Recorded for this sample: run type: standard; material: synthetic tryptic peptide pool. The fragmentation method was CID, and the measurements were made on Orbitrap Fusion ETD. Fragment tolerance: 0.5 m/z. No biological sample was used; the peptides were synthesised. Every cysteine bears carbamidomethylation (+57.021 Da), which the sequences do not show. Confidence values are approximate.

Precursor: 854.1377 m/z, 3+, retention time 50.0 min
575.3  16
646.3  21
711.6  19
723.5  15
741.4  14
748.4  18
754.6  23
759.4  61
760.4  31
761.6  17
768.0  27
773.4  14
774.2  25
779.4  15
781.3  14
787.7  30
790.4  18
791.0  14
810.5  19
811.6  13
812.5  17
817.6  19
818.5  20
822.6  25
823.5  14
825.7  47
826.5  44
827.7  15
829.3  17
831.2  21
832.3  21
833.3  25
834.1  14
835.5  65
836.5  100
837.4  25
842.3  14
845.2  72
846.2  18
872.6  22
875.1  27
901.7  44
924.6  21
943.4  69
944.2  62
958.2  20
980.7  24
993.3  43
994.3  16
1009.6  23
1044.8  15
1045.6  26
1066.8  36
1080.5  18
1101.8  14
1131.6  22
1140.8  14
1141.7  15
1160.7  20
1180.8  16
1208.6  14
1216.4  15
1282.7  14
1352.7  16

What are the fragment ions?
y(5)	575.3
y(6) +A	646.3
y(7) +L	759.4
y(8) +I	872.6
y(9) +H	1009.6
y(10) +A	1080.5
y(11) +Q	1208.6
y(15)^2	825.7
y(16)^2 +V	875.1
y(17)^2 +H	943.4
y(18)^2 +V	993.3
y(19)^2 +F	1066.8
y(21)^2 +VE	1180.8
b(7)	812.5
b(10) +VDN	1140.8
b(12) +LV	1352.7
b(15)^2 +QAH	845.2
b(16)^2 +I	901.7
b(17)^2 +L	958.2
b(20)^2 +ASE	1101.8
b(13)^2 or y(7)-18	741.4
y(7)+i	760.4

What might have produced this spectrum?
* SLVEFVHVDNLVQAHILASEALR: firm, 99%

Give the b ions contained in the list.
b7, b10, b12, b15, b16, b17 and b20.

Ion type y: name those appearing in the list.
y5, y6, y7, y8, y9, y10, y11, y15, y16, y17, y18, y19 and y21.

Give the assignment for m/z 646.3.
The peak at m/z 646.3 is assigned to y(6), which represents the last 6 residues (ASEALR), charge 1+.